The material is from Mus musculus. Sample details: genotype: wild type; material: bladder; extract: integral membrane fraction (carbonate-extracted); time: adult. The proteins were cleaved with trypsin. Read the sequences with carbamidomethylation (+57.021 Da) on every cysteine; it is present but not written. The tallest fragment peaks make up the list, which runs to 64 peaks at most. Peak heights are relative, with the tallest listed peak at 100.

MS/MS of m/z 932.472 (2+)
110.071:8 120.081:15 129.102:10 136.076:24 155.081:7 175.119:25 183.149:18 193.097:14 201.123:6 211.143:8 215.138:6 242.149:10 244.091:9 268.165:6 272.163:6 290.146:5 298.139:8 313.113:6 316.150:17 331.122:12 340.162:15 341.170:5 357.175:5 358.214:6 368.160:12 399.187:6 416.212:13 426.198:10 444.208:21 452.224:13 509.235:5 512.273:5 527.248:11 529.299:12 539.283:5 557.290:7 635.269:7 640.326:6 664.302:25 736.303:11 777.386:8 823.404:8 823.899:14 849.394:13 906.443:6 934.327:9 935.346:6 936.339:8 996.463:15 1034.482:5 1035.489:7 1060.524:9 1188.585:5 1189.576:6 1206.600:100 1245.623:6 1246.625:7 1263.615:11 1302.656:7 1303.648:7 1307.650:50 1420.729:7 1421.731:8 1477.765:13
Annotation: 175.119 = y1 +R | 290.146 = y2 +D | 635.269 = y5 +SQ[Deamidated]E | 849.394 = y7 +LT | 996.463 = y8 +F | 1206.600 = y10 +PL | 1307.650 = y11 +T | 1420.729 = y12 +I | 1477.765 = y13 +G | 201.123 = b2 +LS | 316.150 = b3 +D | 444.208 = b5 +AG | 557.290 = b6 +I | 1188.585 = y10-H2O | 1189.576 = y10-NH3 | 823.404 = y15-H2O^2 | 823.899 = y15-NH3^2 | 298.139 = b3-H2O | 426.198 = b5-H2O | 539.283 = b6-H2O | 640.326 = b7-H2O | 416.212 = a5 | 529.299 = a6 | 183.149 = internal PL-CO | 211.143 = internal PL | 215.138 = internal IT | 242.149 = internal AGI | 244.091 = internal DAG | 272.163 = internal GIT | 331.122 = internal SDAG | 357.175 = internal DAGI | 358.214 = internal PLF | 120.081 = immonium F | 1421.731 = y12 13C
ID: LSDAGITPLFLTSQ[Deamidated]EDR [very likely]
Formula: C81H130N20O30
Monoisotopic mass: 1862.9262 Da
Explained intensity: 63%
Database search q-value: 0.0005
Protein match: Collagen alpha-3(VI) chain (Col6a3, E9PWQ3)
Species: Mus musculus
Measured neutral mass: 1862.929 Da
Order taken from the database: L1-S2, P8-L9, L11-T12, S13-E15